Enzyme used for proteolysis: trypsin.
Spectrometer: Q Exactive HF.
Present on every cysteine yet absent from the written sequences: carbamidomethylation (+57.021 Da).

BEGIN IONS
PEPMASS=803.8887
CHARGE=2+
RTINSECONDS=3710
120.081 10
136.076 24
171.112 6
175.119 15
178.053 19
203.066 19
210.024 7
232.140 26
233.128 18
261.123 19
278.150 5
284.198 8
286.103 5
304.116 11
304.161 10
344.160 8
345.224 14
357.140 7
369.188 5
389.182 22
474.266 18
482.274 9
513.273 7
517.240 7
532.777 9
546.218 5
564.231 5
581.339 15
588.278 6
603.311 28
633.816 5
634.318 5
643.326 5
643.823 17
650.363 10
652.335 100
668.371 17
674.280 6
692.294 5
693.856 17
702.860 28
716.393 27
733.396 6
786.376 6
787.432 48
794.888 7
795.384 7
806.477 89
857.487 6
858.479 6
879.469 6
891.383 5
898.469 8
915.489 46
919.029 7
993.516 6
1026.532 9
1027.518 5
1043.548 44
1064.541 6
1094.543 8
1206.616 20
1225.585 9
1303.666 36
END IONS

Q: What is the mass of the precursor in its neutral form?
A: First m/z − 1.00728, then × 2: 1605.763 Da.

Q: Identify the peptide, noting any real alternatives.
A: SDTPYQQALEELGR
Certainty: 99%
Lower-ranked matches: none close

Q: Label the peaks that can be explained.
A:
- 652.335: y_11(2+)
- 787.432: y_7
- 915.489: y_8
- 1043.548: y_9
- 1303.666: y_11
- 603.311: y_5
- 702.860: y_12(2+)
- 716.393: y_6
- 232.140: y_2
- 136.076: imm(Y)
- 389.182: int PYQ
- 1206.616: y_10
- 203.066: b_2
- 261.123: int PY
- 233.128: int PY-CO
- 474.266: y_4
- 693.856: y_12-H2O(2+)
- 643.823: y_11-NH3(2+)
- 175.119: y_1
- 345.224: y_3
- 304.116: b_3
- 898.469: y_8-NH3
- 795.384: prec-H2O(2+) 13C
- 513.273: y_9-H2O(2+)
- 794.888: prec-H2O(2+)
- 517.240: int PYQQ
- 588.278: int PYQQA
- 674.280: b_6-H2O
- 171.112: int LG
- 692.294: b_6
- 643.326: y_11-H2O(2+)
- 564.231: b_5
- 891.383: b_8
- 286.103: b_3-H2O
- 546.218: b_5-H2O

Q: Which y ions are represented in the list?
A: y1, y2, y3, y4, y5, y6, y7, y8, y9, y10, y11 and y12.

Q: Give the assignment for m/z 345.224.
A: Assignment for m/z 345.224: y_3, i.e. the last 3 residues (LGR), charge 1+.